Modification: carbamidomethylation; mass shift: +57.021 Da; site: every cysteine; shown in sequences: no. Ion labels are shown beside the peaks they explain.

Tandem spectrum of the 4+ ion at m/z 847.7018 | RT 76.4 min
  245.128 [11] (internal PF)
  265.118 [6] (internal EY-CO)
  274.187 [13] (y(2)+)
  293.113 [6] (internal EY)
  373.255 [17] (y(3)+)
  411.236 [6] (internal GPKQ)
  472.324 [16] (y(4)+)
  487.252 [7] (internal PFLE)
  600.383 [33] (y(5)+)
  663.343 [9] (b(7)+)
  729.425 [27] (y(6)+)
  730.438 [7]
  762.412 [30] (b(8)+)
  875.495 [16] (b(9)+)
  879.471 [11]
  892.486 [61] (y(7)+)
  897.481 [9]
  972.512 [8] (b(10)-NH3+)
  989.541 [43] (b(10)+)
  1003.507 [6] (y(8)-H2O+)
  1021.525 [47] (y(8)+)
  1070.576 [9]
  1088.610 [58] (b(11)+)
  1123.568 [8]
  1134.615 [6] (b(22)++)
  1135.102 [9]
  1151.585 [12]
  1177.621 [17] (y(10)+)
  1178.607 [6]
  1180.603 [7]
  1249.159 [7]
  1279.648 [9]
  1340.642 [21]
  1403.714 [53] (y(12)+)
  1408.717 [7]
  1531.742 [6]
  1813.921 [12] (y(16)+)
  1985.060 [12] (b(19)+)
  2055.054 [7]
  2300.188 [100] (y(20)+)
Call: KTATGGFVLNVPFLEGPKQPEGVEYEQVVVR
Certainty: almost certain
Explained intensity: 82%
Protein's organism: Sordaria macrospora
Neutral mass: 3386.778 Da
Stretches of unproven order: K1-F7, P12-E15, G16-Q19, P20-E21, V30-R31

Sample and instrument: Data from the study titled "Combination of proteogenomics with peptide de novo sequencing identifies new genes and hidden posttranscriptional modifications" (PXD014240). Source species: Sordaria macrospora. Recorded for this sample: strain: R19027 (wild type); genotype: wild type; genome: PRJNA391581; material: mycelium; time: 7 days; medium: BMM liquid medium; method: trypsin digestion, pH 8. Cleavage enzyme: trypsin.